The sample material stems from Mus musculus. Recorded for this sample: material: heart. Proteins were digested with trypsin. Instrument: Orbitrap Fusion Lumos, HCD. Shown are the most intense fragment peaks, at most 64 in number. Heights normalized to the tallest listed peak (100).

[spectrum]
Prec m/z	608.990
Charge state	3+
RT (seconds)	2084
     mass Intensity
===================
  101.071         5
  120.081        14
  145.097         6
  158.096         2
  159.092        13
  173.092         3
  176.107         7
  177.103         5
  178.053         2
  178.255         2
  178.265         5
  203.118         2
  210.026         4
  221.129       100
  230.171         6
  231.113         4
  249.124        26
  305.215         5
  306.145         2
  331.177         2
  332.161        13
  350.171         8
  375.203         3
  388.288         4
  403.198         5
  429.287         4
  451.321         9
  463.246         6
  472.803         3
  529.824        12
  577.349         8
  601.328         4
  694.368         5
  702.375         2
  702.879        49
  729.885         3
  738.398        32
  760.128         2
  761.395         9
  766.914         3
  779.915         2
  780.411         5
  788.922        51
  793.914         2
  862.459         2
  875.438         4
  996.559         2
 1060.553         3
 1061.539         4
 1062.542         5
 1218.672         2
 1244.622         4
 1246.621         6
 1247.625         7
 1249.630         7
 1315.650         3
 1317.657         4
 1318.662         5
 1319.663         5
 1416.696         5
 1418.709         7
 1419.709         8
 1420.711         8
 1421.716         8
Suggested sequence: TFTAWC(cam)NSHLRK(tmtpro)
Estimated confidence: 0.99
Also possible: -
Monoisotopic mass: 1823.9426 Da
Fragment assignments: y1 +K(tmtpro) (451.321), y4 2+ +HLR (429.287), y5 2+ +S (472.803), y6 2+ +N (529.824), y7 +C(cam) (1218.672), y8 2+ +W (702.879), y9 2+ +A (738.398), y10 2+ +T (788.922), y11 2+ +F (862.459), b2 +TF (249.124), b3 +T (350.171), y7-NH3 2+ (601.328), y8-NH3 2+ (694.368), y9-NH3 2+ (729.885), y10-H2O 2+ (779.915), y10-NH3 2+ (780.411), b2-H2O (231.113), b3-H2O (332.161), b4-H2O (403.198), a2 (221.129), internal-TA-CO (145.097), internal-TA (173.092), imm F (120.081), imm W (159.092), whole tag (305.215)